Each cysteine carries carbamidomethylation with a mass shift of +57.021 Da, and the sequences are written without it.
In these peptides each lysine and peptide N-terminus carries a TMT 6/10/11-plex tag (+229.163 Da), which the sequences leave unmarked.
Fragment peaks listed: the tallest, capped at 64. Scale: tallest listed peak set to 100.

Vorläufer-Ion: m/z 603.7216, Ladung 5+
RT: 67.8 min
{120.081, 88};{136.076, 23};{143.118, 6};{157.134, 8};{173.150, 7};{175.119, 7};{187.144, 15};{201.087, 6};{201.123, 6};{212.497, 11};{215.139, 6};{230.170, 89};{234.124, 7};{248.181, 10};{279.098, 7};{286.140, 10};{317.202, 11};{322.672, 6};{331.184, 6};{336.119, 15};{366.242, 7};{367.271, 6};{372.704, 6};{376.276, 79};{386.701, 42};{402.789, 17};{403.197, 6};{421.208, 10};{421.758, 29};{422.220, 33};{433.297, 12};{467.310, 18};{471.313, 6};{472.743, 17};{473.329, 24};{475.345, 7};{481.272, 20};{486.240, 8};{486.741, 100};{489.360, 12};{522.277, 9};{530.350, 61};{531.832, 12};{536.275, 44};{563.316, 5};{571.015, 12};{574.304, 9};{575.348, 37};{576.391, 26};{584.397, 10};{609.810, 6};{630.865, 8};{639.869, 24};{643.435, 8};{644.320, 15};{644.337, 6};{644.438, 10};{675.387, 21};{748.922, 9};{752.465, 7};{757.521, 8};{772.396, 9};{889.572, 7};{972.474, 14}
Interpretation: NHYQAEVFSVNFAESEEAKK
Probability correct: 0.99
Mods: only the fixed ones; Formula: C127[13C]12H211N30[15N]3O41; Monoisotopic mass: 3013.5754 Da; Matched intensity: 62%; Cleavages seen: 16 of 19; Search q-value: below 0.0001; Measured neutral mass: 3013.572 Da
Fragment assignments:
m/z 376.276: y1 +K
m/z 367.271: y2^2 +K
m/z 402.789: y3^2 +A
m/z 467.310: y4^2 +E
m/z 531.832: y5^2 +E
m/z 575.348: y6^2 +S
m/z 639.869: y7^2 +E
m/z 675.387: y8^2 +A
m/z 748.922: y9^2 +F
m/z 481.272: b2 +NH
m/z 644.337: b3 +Y
m/z 322.672: b3^2
m/z 772.396: b4 +Q
m/z 386.701: b4^2
m/z 422.220: b5^2 +A
m/z 972.474: b6 +E
m/z 486.741: b6^2
m/z 536.275: b7^2 +V
m/z 609.810: b8^2 +F
m/z 630.865: y7-H2O^2
m/z 644.320: b9-H2O^2
m/z 201.087: int. AE
m/z 120.081: imm(F)
m/z 136.076: imm(Y)
m/z 230.170: intact tag

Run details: Biological source: Mus musculus. The sample: material: liver. Digestion of the proteins employed trypsin. MS used: Q Exactive HF.